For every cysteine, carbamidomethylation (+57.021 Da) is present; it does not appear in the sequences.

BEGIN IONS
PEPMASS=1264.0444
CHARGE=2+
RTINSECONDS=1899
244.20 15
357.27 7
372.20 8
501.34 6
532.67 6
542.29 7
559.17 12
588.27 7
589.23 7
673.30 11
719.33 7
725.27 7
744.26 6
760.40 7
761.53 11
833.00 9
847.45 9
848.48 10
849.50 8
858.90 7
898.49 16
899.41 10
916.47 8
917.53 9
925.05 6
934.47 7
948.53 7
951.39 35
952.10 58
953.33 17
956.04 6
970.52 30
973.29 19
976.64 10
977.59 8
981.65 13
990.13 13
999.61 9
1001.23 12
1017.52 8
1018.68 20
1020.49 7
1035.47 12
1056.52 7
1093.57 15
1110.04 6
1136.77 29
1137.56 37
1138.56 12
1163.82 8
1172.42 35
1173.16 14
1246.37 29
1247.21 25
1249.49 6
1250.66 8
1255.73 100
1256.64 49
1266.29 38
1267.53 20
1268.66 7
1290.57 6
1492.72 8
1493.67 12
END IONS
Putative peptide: ALASSENSSSTPEECEEMSEKPK
ID confidence: 0.99
Bond coverage: 16 of 22 | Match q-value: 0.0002 | From protein: Nucleolar protein 56 (NOP56, O00567) | Location: 458-480 | Measured neutral mass: 2526.074 Da
Fragment ions: 244.20 y2 | 372.20 y3 | 501.34 y4 | 542.29 b6-NH3 | 559.17 b6 | 588.27 y5 | 673.30 b7 | 719.33 y6 | 760.40 b8 | 847.45 b9 | 848.48 y7 | 916.47 b10-H2O | 917.53 b10-NH3 | 934.47 b10 | 1017.52 b11-H2O | 1035.47 b11 | 1136.77 y20(2+) | 1137.56 y9 | 1138.56 y9 13C | 1172.42 y21(2+) | 1249.49 y10-NH3 | 1266.29 y10 | 1492.72 y12

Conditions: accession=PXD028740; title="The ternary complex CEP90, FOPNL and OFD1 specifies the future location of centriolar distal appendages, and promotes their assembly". Organism(s): Homo sapiens. Experimental condition: strain: HEK293 Flp-In T-REx; material: centrosome-nucleus complexes; extract: streptavidin pull-down (BioID). The enzyme used for digestion was trypsin. Instrument = Orbitrap Fusion; fragmentation = CID. Low-resolution MS/MS; allow 0.5 m/z on fragment masses.